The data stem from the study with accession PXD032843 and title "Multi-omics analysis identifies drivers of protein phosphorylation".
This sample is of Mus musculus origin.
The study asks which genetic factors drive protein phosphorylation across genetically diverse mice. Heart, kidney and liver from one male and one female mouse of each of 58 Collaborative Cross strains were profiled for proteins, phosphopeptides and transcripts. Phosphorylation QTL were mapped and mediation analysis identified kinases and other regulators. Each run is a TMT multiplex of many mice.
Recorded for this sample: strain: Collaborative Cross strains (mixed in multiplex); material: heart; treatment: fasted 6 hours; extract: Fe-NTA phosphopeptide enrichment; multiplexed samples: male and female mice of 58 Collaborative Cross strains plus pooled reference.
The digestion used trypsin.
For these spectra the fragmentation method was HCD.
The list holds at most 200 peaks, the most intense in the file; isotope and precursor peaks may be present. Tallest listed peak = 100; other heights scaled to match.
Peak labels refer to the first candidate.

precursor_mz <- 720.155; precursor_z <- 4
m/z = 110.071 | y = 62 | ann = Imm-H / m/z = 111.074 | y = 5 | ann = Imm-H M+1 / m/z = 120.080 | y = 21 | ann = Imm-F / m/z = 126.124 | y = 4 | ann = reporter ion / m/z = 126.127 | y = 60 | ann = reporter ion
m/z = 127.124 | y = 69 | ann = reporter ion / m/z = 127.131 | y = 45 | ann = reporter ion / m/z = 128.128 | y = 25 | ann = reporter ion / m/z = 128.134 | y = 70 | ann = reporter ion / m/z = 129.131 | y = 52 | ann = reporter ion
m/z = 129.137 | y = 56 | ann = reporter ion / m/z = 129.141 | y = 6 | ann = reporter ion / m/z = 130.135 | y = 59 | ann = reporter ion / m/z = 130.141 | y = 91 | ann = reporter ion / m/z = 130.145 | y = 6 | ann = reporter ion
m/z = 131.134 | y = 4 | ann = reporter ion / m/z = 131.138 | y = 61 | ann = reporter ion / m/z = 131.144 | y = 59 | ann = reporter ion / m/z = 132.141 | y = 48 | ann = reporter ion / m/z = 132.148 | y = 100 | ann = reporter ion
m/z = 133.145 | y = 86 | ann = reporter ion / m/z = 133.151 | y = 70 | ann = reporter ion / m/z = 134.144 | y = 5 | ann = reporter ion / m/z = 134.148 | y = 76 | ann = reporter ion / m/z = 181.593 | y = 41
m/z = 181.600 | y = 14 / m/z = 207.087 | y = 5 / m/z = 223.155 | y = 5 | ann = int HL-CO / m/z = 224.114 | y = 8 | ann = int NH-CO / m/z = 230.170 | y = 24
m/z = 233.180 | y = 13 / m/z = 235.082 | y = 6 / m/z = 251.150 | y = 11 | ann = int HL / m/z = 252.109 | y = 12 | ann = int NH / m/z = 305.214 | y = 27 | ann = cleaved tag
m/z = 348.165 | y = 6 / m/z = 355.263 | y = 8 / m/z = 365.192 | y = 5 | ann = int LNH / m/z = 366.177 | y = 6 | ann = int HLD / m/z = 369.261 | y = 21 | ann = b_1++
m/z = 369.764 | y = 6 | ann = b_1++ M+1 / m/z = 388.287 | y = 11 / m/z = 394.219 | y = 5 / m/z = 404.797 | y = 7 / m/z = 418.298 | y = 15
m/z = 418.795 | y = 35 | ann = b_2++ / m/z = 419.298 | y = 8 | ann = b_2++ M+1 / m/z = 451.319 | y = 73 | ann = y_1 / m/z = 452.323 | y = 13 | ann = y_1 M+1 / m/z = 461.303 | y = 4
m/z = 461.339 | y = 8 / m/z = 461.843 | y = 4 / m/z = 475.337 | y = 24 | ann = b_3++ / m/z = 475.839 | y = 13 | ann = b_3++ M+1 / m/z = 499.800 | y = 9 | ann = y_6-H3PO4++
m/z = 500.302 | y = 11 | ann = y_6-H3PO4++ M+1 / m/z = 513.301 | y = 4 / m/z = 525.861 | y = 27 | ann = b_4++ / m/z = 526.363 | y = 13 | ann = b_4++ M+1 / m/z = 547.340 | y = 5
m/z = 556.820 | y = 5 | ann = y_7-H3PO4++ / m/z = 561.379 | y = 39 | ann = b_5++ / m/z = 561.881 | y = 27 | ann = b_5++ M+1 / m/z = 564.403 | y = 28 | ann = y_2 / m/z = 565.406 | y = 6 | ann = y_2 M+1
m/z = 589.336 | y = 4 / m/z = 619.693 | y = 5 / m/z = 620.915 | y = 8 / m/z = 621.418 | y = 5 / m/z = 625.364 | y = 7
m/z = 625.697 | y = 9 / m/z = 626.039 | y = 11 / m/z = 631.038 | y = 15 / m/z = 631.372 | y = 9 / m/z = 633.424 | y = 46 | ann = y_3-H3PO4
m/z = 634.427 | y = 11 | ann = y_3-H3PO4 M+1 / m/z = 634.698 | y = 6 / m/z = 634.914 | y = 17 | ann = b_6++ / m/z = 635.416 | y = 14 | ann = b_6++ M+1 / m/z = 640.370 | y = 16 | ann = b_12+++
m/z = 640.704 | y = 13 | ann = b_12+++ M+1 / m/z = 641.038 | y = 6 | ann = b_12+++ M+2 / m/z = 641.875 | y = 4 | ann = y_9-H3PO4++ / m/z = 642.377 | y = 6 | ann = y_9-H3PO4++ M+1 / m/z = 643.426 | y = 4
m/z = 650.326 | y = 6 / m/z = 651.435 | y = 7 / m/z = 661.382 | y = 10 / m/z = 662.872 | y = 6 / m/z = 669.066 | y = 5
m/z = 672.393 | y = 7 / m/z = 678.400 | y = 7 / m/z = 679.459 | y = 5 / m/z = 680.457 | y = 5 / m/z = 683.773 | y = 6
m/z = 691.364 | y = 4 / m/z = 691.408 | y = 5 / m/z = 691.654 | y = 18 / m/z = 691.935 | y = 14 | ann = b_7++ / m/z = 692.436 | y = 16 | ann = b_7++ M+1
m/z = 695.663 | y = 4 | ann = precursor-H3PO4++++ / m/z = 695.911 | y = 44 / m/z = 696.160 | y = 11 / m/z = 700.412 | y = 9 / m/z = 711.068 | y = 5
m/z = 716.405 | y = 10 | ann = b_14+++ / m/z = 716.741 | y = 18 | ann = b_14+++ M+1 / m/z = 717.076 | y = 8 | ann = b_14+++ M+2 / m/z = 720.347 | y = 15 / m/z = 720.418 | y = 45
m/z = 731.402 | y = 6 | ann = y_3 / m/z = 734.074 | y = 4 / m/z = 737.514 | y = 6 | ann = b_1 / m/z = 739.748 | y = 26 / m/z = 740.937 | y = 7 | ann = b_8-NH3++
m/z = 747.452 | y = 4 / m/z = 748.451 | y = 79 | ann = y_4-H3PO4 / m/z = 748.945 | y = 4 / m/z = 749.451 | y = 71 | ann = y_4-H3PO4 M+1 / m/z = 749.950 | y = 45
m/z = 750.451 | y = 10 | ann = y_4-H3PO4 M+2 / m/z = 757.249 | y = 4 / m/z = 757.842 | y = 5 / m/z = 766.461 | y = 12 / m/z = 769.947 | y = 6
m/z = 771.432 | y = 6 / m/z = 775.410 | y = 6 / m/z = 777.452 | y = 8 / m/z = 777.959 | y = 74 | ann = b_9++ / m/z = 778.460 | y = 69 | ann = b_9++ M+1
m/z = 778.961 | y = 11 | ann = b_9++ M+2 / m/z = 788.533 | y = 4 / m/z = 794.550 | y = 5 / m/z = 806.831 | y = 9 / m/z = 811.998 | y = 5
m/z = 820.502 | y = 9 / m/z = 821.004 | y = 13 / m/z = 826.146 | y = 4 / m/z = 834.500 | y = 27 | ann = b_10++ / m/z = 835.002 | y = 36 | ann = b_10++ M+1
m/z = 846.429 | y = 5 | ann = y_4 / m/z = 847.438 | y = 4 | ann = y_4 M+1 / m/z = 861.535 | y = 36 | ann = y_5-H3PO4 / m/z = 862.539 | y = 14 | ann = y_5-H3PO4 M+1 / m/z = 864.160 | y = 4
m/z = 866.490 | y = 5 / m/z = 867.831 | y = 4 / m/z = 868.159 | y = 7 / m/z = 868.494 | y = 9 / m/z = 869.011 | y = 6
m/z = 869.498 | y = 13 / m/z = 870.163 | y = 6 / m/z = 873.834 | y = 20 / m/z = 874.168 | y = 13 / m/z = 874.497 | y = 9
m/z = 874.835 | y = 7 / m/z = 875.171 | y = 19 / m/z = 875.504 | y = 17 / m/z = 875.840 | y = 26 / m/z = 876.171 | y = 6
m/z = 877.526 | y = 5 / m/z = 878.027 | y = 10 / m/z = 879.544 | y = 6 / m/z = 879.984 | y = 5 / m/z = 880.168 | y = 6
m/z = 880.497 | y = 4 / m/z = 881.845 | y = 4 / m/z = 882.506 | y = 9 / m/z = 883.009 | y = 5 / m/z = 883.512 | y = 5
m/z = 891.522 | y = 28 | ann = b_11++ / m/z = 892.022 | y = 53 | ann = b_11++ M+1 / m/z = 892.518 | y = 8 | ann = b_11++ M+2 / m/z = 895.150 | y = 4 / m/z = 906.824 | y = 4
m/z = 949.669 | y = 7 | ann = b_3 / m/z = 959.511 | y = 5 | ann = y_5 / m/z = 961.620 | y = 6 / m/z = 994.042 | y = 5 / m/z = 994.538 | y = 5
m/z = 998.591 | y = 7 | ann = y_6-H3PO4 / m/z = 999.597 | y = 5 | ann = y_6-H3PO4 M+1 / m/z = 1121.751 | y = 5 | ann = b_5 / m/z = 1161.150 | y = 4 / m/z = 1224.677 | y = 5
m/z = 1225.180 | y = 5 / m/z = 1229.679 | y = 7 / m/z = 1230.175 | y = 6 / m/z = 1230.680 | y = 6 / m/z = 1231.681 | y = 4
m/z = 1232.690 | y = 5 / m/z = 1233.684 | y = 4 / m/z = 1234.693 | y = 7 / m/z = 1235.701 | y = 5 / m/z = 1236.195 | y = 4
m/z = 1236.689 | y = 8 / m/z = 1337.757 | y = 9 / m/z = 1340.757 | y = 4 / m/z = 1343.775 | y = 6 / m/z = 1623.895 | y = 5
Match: [TMTpro]-K[TMTpro]VITAFNDGLNHLDS[Phospho]LK[TMTpro] 99%
Mods: a TMTpro tag on the N-terminus, a TMTpro tag on K1, phosphorylation on S15 and a TMTpro tag on K17 | Molecular formula: C108[13C]21H213N26[15N]6O38P | Calculated mass: 2876.5983 Da | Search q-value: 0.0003 | Measured neutral mass: 2876.591 Da | Stretches of unproven order: D8-G9